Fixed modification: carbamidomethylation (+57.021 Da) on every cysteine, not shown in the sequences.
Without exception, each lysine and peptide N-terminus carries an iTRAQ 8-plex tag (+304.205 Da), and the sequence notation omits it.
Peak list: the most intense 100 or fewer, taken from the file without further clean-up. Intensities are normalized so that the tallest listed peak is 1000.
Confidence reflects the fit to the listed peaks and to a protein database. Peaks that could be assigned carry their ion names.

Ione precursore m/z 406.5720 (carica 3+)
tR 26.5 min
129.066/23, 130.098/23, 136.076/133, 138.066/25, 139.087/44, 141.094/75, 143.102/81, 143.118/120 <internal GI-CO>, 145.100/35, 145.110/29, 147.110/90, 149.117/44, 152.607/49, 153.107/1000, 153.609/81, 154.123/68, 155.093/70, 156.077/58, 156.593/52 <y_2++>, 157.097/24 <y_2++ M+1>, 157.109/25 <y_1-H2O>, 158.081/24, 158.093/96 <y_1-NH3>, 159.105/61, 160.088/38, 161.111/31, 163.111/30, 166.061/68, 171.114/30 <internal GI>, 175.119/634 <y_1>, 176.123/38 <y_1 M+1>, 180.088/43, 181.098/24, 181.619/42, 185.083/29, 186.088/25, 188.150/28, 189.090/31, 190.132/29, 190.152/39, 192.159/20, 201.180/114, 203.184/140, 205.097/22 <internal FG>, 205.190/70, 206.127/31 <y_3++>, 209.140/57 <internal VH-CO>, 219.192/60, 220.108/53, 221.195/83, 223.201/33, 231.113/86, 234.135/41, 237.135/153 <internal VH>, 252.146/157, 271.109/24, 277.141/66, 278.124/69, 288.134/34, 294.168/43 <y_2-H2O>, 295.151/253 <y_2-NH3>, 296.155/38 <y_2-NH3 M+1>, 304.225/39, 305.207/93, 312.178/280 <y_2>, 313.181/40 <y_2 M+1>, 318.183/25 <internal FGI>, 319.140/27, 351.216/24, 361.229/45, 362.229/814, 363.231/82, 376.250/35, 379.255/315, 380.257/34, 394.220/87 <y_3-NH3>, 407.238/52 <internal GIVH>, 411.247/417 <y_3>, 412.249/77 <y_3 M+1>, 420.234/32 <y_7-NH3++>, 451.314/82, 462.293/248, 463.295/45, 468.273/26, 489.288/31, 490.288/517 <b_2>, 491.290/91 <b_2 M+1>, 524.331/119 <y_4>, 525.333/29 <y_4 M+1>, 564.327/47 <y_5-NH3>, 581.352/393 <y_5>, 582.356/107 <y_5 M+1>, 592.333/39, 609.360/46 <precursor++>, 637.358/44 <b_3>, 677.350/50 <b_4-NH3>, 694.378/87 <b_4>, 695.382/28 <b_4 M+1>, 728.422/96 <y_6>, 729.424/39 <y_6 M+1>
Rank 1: GQFGIVHR (almost certain, 99%)
PTMs: only the fixed ones; Formula: C48[13C]7H88N17[15N]O13; Monoisotopic mass: 1216.6983 Da; Error: -3.4 ppm; Share of listed intensity explained: 44%; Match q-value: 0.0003; Precursor neutral mass: 1216.694 Da

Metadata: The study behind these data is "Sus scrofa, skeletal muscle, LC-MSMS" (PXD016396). Derived from Sus scrofa domesticus. Recorded for this sample: run type: fraction series; strain: Duroc x Landrace x Large White crossbred; material: longissimus dorsi skeletal muscle; multiplexed diets: control (1.31% lysine), lysine deficiency (0.83% lysine), lysine rescue, pooled reference; fraction: 8. The sample was digested using trypsin. MS instrument: Orbitrap Fusion | fragmentation: HCD.